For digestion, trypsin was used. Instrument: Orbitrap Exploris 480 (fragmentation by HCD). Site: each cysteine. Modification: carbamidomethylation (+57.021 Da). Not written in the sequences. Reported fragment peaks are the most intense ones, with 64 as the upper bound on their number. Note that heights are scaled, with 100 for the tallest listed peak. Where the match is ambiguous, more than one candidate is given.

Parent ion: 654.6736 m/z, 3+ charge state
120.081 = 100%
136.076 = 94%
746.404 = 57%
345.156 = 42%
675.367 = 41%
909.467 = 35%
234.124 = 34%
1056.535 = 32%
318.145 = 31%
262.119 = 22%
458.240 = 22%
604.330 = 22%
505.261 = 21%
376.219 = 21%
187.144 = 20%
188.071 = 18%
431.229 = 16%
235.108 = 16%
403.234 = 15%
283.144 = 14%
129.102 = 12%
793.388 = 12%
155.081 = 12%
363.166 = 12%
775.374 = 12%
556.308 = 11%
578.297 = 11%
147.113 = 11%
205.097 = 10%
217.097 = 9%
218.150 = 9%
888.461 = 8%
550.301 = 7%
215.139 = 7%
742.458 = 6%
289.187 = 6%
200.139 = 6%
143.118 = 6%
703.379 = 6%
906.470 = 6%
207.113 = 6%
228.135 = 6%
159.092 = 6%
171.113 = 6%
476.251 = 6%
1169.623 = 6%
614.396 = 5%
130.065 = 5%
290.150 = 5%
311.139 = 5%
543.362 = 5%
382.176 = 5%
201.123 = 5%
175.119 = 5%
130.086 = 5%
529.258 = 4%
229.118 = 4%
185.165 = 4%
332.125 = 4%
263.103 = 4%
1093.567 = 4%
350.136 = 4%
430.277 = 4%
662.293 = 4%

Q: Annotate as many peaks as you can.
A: 147.11: y1 +K | 218.15: y2 +A | 289.19: y3 +A | 376.22: y4 +S | 505.26: y5 +E | 604.33: y6 +V | 675.37: y7 +A | 746.40: y8 +A | 909.47: y9 +Y | 1056.54: y10 +F | 1169.62: y11 +I | 262.12: b2 +NF | 363.17: b3 +T | 476.25: b4 +I | 793.39: b7 +PGY | 906.47: b8 +I | 129.10: y1-H2O | 130.09: y1-NH3 | 200.14: y2-H2O | 201.12: y2-NH3 | 345.16: b3-H2O | 458.24: b4-H2O | 775.37: b7-H2O | 888.46: b8-H2O | 234.12: a2 | 143.12: internal AV-CO | 155.08: internal PG | 171.11: internal AV | 187.14: internal TI-CO | 207.11: internal YA-CO | 215.14: internal TI | 229.12: internal VE | 235.11: internal YA | 283.14: internal FY-CO | 311.14: internal FY | 318.15: internal PGY | 382.18: internal FYA | 431.23: internal IPGY | 578.30: internal PGYIF | 120.08: imm(F) | 136.08: imm(Y)

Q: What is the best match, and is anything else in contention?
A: NFTIPGYIFYAAVESAAK
Confidence: near certain, 99%
Probably mixed in: VLKAEGIKTNVTLVFSAVQALLAAR/4 at m/z 653.90, with 175.12: y1 | 430.28: y4 | 543.36: y5 | 614.40: y6 | 742.46: y7